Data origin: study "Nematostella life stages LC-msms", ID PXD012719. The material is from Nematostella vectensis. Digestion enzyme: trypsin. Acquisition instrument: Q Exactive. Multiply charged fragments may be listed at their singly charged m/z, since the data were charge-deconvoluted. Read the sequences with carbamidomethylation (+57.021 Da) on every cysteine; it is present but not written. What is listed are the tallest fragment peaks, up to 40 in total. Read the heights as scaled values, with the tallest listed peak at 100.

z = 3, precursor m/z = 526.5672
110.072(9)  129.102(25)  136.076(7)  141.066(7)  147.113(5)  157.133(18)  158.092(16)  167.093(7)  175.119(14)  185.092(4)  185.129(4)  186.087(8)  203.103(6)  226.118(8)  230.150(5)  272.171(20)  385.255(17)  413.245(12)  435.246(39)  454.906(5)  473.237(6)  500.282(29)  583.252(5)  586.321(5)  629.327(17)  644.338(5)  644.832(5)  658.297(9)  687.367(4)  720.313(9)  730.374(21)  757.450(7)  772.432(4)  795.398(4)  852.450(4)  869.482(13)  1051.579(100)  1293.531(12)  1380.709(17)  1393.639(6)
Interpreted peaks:
  147.113 y1
  583.252 y4
  720.313 y5
  1293.531 y10
  186.087 b2
  129.102 y1-H2O
  158.092 a2
  110.072 H immonium
Candidate: NAVNCEAVHFCEK 90%
Modified residues: only the fixed ones | Formula: C65H100N20O22S2 | Theoretical neutral mass: 1576.6762 Da | Bond coverage: 5 of 12 | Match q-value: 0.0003 | Protein: Prosaposin (NEMVEDRAFT_v1g248018, A7SXX5) | Location: 452-464 | Species: Nematostella vectensis | Observed mass: 1576.680 Da | Order not fixed by the main ion series: N1-A2, N4-V8, F10-E12